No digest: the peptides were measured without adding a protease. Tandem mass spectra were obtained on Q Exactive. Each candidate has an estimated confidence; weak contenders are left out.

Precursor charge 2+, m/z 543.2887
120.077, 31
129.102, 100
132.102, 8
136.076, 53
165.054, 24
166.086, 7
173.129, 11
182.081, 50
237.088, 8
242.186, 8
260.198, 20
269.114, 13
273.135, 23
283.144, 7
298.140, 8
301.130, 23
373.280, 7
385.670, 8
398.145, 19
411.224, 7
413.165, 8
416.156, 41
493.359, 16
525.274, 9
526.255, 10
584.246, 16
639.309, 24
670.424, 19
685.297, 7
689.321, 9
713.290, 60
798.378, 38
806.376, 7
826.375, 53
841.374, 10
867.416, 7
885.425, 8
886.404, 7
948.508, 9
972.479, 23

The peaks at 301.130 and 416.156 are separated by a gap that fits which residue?
Here the gap is 115.026, a match for aspartate (D) with its residue mass of 115.027.

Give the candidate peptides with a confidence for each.
HYDPAELKL
Match confidence: 0.99

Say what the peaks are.
132.102 = y1 | 136.076 = Y immonium | 242.186 = y2-H2O | 260.198 = y2 | 273.135 = a2 | 298.140 = internal-PAE | 301.130 = b2 | 373.280 = y3 | 398.145 = b3-H2O | 411.224 = internal-PAEL | 413.165 = internal-DPAE | 416.156 = b3 | 584.246 = b5 | 685.297 = a6 | 713.290 = b6 | 798.378 = a7 | 826.375 = b7 | 948.508 = y8

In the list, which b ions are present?
b2, b3, b5, b6 and b7.

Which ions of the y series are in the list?
y1, y2, y3 and y8.

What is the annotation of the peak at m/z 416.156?
m/z 416.156 represents b3, namely the first 3 residues (HYD), charge 1+.

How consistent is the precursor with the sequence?
Error in ppm: +6.9 (calculated m/z 543.2849).